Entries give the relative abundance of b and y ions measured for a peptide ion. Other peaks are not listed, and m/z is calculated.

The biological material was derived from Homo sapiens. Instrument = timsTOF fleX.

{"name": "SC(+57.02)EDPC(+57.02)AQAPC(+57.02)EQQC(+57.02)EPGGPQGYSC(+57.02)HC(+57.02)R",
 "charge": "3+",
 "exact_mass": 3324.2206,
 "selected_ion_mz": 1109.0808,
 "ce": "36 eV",
 "mz_values": [948.319, 1019.356, 1105.417, 1153.943, 1189.462],
 "intensity_values": [11, 100, 38, 23, 47],
 "annotation": ["b8", "b9", "y18^2", "y19^2", "y20^2"]}

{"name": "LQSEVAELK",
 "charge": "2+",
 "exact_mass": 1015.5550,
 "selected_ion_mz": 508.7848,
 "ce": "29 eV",
 "mz_values": [628.330, 688.388, 757.373, 775.420, 870.457, 903.478],
 "intensity_values": [100, 88, 40, 28, 37, 17],
 "annotation": ["b6", "y6", "b7", "y7", "b8", "y8"]}

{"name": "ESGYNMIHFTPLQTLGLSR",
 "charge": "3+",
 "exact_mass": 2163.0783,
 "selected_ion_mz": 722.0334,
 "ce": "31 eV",
 "mz_values": [646.388, 682.250, 887.531, 932.393, 974.509, 984.584, 1018.025],
 "intensity_values": [15, 72, 13, 17, 100, 27, 48],
 "annotation": ["y6", "b6", "y8", "b8", "y17^2", "y9", "y18^2"]}

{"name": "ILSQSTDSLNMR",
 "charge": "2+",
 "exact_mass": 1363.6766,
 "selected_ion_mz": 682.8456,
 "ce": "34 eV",
 "mz_values": [836.393, 923.425, 945.489, 1051.484, 1059.532, 1138.516, 1251.600],
 "intensity_values": [16, 43, 34, 74, 66, 57, 100],
 "annotation": ["y7", "y8", "b9", "y9", "b10", "y10", "y11"]}

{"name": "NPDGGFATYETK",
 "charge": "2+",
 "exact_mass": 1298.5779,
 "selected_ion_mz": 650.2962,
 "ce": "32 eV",
 "mz_values": [859.420, 916.441, 923.389, 973.463, 1052.432, 1088.490],
 "intensity_values": [57, 28, 11, 100, 24, 52],
 "annotation": ["y7", "y8", "b9", "y9", "b10", "y10"]}